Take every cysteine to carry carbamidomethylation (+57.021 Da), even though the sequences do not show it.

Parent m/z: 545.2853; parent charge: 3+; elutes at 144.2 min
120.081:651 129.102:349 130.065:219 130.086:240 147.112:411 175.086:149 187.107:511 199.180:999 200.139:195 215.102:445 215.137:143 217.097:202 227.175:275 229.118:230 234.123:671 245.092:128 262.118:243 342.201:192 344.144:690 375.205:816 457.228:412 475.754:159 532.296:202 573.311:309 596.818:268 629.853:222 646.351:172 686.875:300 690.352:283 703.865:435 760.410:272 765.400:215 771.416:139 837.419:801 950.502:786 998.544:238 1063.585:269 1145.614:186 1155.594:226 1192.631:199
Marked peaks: 147.112 is y(1) +K; 375.205 is y(3) +PM; 1145.614 is y(9); 573.311 is y(9)²⁺; 629.853 is y(10)²⁺ +I; 686.875 is y(11)²⁺ +N; 760.410 is y(12)²⁺ +F; 262.118 is b(2) +NF; 129.102 is y(1)-H2O; 130.086 is y(1)-NH3; 245.092 is b(2)-NH3; 234.123 is a(2); 120.081 is F immonium
Peptide call: NFNICLERVIPMK (prob. 0.90)
Mods: only the fixed ones; Calculated monoisotopic mass: 1632.8480 Da; Share of listed intensity explained: 35%; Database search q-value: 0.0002; Species: Homo sapiens; Neutral mass: 1632.834 Da
Probable co-eluting peptide: ILDVEIIFNERGSK, 3+, precursor 544.97. Ions: 227.175 is b(2); 342.201 is b(3); 690.352 is y(6); 837.419 is y(7); 950.502 is y(8); 1063.585 is y(9); 1192.631 is y(10)

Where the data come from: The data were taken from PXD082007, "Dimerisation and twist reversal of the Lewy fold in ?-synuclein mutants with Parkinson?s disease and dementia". Taxonomy: Homo sapiens. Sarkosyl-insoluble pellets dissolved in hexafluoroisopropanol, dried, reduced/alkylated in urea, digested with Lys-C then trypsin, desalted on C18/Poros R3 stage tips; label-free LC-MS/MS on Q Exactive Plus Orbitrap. Sample details: material: brain; extract: sarkosyl-insoluble fraction; method: label-free LC-MS/MS, Q Exactive Plus. Digestion was done with trypsin. MS/MS fragmentation: HCD.